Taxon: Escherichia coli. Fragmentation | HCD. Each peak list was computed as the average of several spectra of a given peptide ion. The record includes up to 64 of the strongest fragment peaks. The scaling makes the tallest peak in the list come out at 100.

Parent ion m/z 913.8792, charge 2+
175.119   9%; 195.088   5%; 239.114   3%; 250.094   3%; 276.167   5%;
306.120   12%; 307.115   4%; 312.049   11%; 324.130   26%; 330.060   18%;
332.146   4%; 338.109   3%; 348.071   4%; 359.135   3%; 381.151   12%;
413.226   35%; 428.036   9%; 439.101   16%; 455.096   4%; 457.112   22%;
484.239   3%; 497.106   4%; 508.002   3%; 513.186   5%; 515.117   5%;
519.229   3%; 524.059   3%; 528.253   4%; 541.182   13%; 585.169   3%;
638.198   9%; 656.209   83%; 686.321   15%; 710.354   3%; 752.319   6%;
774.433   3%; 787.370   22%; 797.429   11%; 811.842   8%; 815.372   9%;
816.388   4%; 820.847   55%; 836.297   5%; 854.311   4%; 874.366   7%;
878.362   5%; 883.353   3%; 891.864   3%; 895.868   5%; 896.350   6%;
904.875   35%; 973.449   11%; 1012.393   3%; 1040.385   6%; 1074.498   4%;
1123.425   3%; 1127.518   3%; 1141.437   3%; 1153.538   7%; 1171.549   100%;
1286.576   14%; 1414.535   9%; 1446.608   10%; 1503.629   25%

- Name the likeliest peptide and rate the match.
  {"ADHGC(+57.02)DPTWTGTDHTR": "99%"}

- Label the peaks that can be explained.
  y10 1171.549
b6 656.209
y14++ 820.847
y3 413.226
prec-H2O++ 904.875
b3 324.130
y13 1503.629
y7 787.370
y6 686.321
y11 1286.576
b5 541.182
b4 381.151
b3-H2O 306.120
y8 973.449
y12 1446.608
b6-H2O 638.198
b13 1414.535
y1 175.119
y14-H2O++ 811.842
y10-H2O 1153.538
y13++ 752.319
b9 1040.385
y15++ 878.362
y2 276.167
int. HG 195.088
a5 513.186
b8-H2O 836.297
y9 1074.498
b8 854.311
y4 528.253
b10 1141.437
b10-H2O 1123.425
int. HT 239.114
a9 1012.393

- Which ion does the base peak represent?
  m/z 1171.549 corresponds to y10, i.e. the last 10 residues (PTWTGTDHTR), charge 1+.

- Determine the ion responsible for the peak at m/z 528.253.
  m/z 528.253 represents y4, namely the last 4 residues (DHTR), charge 1+.

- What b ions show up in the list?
  b3, b4, b5, b6, b8, b9, b10 and b13.